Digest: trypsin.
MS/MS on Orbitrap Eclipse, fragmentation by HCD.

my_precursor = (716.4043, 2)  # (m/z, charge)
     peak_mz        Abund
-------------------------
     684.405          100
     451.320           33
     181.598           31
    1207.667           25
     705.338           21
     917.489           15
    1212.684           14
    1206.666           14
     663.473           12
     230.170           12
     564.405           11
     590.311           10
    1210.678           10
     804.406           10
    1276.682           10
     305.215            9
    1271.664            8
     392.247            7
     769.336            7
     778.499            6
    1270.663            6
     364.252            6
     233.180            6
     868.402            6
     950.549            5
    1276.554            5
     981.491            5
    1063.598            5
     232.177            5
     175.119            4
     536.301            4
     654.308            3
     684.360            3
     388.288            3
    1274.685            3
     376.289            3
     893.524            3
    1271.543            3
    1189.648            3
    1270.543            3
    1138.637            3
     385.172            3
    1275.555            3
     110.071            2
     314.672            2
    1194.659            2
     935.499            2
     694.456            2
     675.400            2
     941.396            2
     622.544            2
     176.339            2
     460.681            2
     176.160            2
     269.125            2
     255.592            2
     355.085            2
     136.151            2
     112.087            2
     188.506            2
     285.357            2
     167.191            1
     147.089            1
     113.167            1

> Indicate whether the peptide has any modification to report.
Yep: a TMTpro tag on the N-terminus, oxidation on M2 and a TMTpro tag on K7.

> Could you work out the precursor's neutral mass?
1430.794 Da, found by subtracting 1.00728 from the m/z and multiplying the difference by 2.

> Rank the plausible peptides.
[TMTpro]-SM[Oxidation]DDVIK[TMTpro] (0.99)

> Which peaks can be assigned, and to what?
305.215 is cleaved tag | 364.252 is a1 | 392.247 is b1 | 451.320 is y1 | 564.405 is y2 | 590.311 is b3-CH4SO | 654.308 is b3 | 663.473 is y3 | 684.405 is prec-CH4SO^2 | 705.338 is b4-CH4SO | 769.336 is b4 | 778.499 is y4 | 804.406 is b5-CH4SO | 868.402 is b5 | 893.524 is y5 | 917.489 is b6-CH4SO | 981.491 is b6

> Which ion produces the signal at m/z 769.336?
m/z 769.336: b4, the first 4 residues (SMDD), charge 1+.